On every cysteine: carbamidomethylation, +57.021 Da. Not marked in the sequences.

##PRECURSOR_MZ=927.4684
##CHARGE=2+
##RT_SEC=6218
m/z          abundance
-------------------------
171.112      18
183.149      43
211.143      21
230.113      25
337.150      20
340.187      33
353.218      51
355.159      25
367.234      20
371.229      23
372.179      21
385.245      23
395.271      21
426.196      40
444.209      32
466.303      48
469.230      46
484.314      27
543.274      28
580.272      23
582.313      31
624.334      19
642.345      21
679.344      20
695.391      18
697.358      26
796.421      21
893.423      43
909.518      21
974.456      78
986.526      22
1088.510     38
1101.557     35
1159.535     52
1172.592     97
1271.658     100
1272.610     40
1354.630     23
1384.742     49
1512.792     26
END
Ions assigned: 974.456 is y8; 1159.535 is y10; 469.230 is b4; 183.149 is a2; 1272.610 is y11; 1088.510 is y9; 340.187 is b3; 582.313 is b5; 580.272 is y10^2; 372.179 is int IEE; 211.143 is b2; 695.391 is b6
Putative peptide: PIEELLANPANEEWTK, 0.90
Molecular formula: C83H128N20O28 | Theoretical neutral mass: 1852.9207 Da | Mass error: +0.8 ppm | Share of listed intensity explained: 32% | Bonds covered: 7 of 15 | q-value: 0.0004 | Observed mass: 1852.922 Da | Order not fixed by the main ion series: P1-I2, P9-K16

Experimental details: Digestion of the proteins employed trypsin. The fragments were produced by HCD.